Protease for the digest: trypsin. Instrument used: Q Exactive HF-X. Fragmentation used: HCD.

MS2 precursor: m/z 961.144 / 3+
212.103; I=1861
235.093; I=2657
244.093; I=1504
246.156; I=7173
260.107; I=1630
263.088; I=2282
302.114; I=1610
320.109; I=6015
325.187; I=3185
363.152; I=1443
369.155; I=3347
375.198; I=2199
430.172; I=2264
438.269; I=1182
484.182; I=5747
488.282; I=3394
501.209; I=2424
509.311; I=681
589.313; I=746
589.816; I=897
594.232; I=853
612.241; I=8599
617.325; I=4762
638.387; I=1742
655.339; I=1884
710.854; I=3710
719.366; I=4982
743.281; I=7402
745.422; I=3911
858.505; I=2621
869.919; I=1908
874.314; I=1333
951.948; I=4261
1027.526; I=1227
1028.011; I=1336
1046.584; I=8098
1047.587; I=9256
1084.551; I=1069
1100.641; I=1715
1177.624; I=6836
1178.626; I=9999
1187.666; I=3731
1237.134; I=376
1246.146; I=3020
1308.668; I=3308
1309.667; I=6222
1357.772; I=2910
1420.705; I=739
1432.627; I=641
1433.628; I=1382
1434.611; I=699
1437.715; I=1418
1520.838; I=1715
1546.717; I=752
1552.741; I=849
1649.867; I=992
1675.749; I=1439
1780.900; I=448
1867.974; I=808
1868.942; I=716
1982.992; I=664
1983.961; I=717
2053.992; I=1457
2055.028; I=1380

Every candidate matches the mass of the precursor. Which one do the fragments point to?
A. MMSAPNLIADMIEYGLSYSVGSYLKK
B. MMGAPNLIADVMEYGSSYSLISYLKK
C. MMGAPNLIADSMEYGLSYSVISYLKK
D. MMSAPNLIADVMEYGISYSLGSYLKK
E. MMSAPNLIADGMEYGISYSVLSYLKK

C, MMGAPNLIADSMEYGLSYSVISYLKK.

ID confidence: 99%
Explained peaks:
638.387 y5
1100.641 y9
1187.666 y10
1357.772 y12
1520.838 y13
1649.867 y14
1780.900 y15
1867.974 y16
1982.992 y17
2053.992 y18
1027.526 y18++
1246.146 y22++
263.088 b2
320.109 b3
1237.134 y22-H2O++
235.093 a2